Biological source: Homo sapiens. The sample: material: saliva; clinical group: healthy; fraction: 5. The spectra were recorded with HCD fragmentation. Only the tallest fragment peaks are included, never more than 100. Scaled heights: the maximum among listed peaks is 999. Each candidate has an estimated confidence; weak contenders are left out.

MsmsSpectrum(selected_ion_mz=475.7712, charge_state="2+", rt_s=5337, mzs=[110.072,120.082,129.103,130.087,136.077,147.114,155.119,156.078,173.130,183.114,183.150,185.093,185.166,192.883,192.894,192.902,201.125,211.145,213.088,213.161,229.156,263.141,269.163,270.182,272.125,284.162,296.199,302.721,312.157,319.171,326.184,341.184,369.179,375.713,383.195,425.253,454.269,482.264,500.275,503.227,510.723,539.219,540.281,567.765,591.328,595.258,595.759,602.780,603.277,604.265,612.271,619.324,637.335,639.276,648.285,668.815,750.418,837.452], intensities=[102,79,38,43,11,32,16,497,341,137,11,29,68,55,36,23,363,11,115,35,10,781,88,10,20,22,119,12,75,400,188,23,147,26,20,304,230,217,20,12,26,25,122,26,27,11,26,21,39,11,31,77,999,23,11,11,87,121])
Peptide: ISIPDVGLH
Confidence: almost certain, 99%
Modified residues: none; Formula: C43H71N11O13; Theoretical neutral mass: 949.5233 Da; Precursor error: +4.8 ppm; Share of listed intensity explained: 71%; Protein match: Neuroblast differentiation-associated protein AHNAK (AHNAK, Q09666); Organism: Homo sapiens; Observed mass: 949.528 Da; Order taken from the database: none
Fragment assignments: 156.078 is y1; 269.163 is y2; 326.184 is y3; 425.253 is y4; 540.281 is y5; 637.335 is y6; 319.171 is y6++; 750.418 is y7; 375.713 is y7++; 837.452 is y8; 201.125 is b2; 619.324 is y6-H2O; 183.114 is b2-H2O; 296.199 is b3-H2O; 173.130 is a2; 183.150 is int(IP-CO); 185.093 is int(PD-CO); 211.145 is int(IP); 213.088 is int(PD); 270.182 is int(VGL); 272.125 is int(DVG); 312.157 is int(PDV); 369.179 is int(PDVG); 482.264 is int(PDVGL); 110.072 is H immonium